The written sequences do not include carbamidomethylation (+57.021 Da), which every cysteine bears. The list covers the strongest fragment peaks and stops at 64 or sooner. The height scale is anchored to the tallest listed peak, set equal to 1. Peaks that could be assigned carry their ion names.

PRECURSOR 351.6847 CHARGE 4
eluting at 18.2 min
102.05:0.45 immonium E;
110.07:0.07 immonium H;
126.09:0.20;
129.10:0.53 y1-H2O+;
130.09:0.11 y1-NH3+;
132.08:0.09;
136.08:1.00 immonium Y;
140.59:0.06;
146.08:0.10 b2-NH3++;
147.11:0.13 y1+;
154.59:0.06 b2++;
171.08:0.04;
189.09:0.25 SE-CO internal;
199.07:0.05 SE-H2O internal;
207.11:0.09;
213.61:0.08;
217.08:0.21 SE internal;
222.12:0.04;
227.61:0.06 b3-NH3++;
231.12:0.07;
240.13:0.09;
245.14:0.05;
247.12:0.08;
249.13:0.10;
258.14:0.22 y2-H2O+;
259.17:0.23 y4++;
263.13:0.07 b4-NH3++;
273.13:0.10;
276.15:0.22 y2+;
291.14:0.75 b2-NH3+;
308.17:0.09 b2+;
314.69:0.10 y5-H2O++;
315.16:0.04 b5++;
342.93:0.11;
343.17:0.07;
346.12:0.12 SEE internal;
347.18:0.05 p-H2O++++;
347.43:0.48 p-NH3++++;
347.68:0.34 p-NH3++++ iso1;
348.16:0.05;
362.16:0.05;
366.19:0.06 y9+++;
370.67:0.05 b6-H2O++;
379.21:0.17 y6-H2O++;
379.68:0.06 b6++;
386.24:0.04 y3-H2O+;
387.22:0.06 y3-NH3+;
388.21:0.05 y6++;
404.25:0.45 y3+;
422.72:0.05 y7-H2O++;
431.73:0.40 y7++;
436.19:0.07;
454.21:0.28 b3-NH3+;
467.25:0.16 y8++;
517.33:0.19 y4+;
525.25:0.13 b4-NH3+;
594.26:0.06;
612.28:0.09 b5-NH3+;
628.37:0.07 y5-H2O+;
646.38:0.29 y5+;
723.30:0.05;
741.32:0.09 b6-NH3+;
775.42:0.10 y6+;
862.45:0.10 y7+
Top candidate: [+42.0106]-KHYASEEIKEK
Reliability: 99%
Monoisotopic mass: 1402.7092 Da; Error: +0.3 ppm; Explained intensity: 85%; Species: Homo sapiens; Precursor neutral mass: 1402.710 Da

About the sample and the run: Sampled organism(s): Homo sapiens. The proteins had been digested by trypsin. Acquired with HCD fragmentation.